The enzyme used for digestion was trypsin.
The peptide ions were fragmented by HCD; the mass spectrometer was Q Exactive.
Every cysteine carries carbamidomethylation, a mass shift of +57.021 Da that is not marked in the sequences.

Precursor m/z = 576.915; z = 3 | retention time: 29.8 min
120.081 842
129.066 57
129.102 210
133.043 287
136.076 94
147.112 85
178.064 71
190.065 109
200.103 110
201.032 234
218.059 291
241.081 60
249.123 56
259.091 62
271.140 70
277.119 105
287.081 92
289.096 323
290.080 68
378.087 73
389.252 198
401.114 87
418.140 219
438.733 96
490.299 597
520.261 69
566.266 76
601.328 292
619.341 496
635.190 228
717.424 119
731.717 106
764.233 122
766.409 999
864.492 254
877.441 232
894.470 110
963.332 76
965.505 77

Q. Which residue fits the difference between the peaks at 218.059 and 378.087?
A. The gap equals 160.028 and corresponds to cysteine (C) with carbamidomethylation, which has a residue mass of 160.031.

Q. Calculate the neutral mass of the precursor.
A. Multiplying (m/z − 1.00728) by 3 gives a neutral mass of 1727.723 Da.

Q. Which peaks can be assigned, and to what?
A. 147.112 [y1 +K]; 389.252 [y2 +K(gg)]; 490.299 [y3 +T]; 619.341 [y4 +E]; 766.409 [y5 +F]; 894.470 [y6 +Q]; 965.505 [y7 +A]; 218.059 [b2 +GC]; 378.087 [b3 +C]; 635.190 [b5 +QE]; 764.233 [b6 +E]; 963.332 [b8 +AQ]; 129.102 [y1-H2O]; 601.328 [y4-H2O]; 877.441 [y6-NH3]; 438.733 [y6-H2O++]; 190.065 [a2]; 200.103 [internal AQ]; 241.081 [internal EE-H2O]; 249.123 [internal FE-CO]; 259.091 [internal EE]; 277.119 [internal FE]; 289.096 [internal CQ]; 418.140 [internal CQE]; 120.081 [immonium F]; 133.043 [immonium C(cam)]

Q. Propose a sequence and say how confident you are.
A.
#1 GCCQEEAQFETK(gg)K	0.99